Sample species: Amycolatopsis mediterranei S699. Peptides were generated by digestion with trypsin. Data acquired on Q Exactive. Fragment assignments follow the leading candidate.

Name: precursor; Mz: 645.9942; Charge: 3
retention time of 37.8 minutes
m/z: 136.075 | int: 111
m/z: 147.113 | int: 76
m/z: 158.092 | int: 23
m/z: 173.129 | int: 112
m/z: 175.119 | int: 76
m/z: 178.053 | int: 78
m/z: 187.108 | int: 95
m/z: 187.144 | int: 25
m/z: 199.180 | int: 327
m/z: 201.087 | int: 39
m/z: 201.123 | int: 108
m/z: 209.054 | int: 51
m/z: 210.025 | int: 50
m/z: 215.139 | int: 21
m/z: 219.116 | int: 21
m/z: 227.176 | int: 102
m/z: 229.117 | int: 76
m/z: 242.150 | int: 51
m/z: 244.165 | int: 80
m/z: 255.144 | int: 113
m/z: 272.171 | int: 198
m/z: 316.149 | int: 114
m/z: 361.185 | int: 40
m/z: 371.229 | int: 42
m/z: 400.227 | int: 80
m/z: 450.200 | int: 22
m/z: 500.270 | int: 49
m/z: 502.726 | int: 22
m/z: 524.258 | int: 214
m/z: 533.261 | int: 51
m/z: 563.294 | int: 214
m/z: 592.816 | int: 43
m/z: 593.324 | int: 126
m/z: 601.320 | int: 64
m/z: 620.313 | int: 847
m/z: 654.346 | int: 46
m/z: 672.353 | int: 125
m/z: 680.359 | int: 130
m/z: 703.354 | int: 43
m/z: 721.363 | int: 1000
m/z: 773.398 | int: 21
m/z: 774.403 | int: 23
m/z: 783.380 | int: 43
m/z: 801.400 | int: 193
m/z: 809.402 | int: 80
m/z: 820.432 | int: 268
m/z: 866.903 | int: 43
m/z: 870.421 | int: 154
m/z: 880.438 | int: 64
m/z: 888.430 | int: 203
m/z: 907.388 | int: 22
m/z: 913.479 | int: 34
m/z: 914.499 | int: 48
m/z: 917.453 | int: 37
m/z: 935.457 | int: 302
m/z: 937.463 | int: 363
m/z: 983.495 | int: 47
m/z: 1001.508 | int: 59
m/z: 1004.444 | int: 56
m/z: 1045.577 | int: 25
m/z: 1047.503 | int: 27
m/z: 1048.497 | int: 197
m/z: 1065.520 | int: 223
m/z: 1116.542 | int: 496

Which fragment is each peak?
136.08 imm(Y) | 158.09 y1-NH3+ | 173.13 internal SL-CO | 175.12 y1+ | 201.09 internal AE | 201.12 internal SL | 229.12 internal LD | 255.14 y2-NH3+ | 272.17 y2+ | 316.15 internal SLD | 361.19 y6++ | 371.23 b3+ | 400.23 y3+ | 450.20 internal TGYQ | 500.27 b4+ | 563.29 y4+ | 601.32 b5+ | 620.31 y5+ | 654.35 b6-H2O+ | 672.35 b6+ | 703.35 y6-H2O+ | 721.36 y6+ | 773.40 a7+ | 783.38 y14++ | 801.40 b7+ | 820.43 y7+ | 870.42 b8-H2O+ | 888.43 b8+ | 917.45 y8-H2O+ | 935.46 y8+ | 983.50 b9-H2O+ | 1001.51 b9+ | 1116.54 b10+

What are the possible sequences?
KIEETAESLDVTGYQPR
Probability: 99%
Could also be: none found
Probably mixed in: IIQGAESGEFLK [z=2] - 147.11 y1+ | 227.18 b2+ | 680.36 y6+ | 809.40 y7+ | 880.44 y8+ | 937.46 y9+ | 1065.52 y10+